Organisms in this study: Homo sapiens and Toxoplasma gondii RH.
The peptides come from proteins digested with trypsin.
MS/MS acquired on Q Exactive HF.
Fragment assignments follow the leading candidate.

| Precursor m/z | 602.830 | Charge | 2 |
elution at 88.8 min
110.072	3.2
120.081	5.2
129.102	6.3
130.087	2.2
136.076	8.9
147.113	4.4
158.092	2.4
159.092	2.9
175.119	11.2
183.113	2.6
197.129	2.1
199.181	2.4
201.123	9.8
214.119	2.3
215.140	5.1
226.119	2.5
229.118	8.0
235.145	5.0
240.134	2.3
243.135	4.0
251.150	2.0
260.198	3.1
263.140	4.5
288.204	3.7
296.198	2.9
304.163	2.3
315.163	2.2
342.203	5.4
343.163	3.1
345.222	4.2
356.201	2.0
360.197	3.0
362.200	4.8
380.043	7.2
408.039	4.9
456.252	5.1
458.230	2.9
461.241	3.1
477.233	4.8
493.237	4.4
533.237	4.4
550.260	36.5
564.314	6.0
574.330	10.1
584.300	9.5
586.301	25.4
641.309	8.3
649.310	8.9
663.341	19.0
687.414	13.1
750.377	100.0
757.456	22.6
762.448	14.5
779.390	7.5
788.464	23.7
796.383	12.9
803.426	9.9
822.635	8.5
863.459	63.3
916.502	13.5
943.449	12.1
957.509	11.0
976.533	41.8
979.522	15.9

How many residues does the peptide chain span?
12 residues.

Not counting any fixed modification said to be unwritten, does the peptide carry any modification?
No, there is none to report.

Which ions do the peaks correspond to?
158.092 y1-NH3+, 175.119 y1+, 201.123 a2+, 229.118 b2+, 342.203 b3+, 493.237 y5+, 533.237 y6-NH3+, 550.260 y6+, 663.341 y7+, 750.377 y8+, 863.459 y9+

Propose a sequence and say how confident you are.
EVLLSLGSSSGR (99%)

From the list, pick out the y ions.
y1, y5, y6, y7, y8 and y9.

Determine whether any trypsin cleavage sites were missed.
No, none.